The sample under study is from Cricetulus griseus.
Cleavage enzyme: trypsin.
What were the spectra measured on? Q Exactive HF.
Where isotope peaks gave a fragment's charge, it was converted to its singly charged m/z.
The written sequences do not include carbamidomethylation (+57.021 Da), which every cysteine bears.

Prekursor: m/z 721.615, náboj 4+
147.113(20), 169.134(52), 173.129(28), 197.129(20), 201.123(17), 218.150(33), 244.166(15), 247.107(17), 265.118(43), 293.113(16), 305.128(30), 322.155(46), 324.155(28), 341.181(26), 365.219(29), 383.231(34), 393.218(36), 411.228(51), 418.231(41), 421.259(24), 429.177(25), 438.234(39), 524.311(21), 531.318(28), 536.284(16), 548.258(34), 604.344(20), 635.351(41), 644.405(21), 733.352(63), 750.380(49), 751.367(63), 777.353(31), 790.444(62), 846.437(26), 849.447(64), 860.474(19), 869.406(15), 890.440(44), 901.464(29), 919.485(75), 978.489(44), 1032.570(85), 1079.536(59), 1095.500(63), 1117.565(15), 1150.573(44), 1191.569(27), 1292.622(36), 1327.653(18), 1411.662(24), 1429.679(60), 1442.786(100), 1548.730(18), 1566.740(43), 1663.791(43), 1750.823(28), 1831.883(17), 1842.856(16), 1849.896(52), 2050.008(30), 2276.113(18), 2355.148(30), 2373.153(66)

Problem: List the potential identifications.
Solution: GLPVGSPPESIVSPHHTSEDSELIAEAK (prob. 99%)

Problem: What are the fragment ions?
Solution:
* 147.113 = y1
* 201.123 = y2-NH3
* 218.150 = y2
* 324.155 = internal PPE
* 341.181 = internal PVGS
* 418.231 = y4
* 438.234 = internal PVGSP
* 531.318 = y5
* 644.405 = y6
* 860.474 = y8
* 1191.569 = y11
* 1292.622 = y12
* 1411.662 = y13-H2O
* 1429.679 = y13
* 1548.730 = y14-H2O
* 1566.740 = y14
* 1663.791 = y15
* 1750.823 = y16
* 1831.883 = y17-H2O
* 1849.896 = y17
* 2050.008 = y19
* 2276.113 = y21
* 2355.148 = y22-H2O
* 2373.153 = y22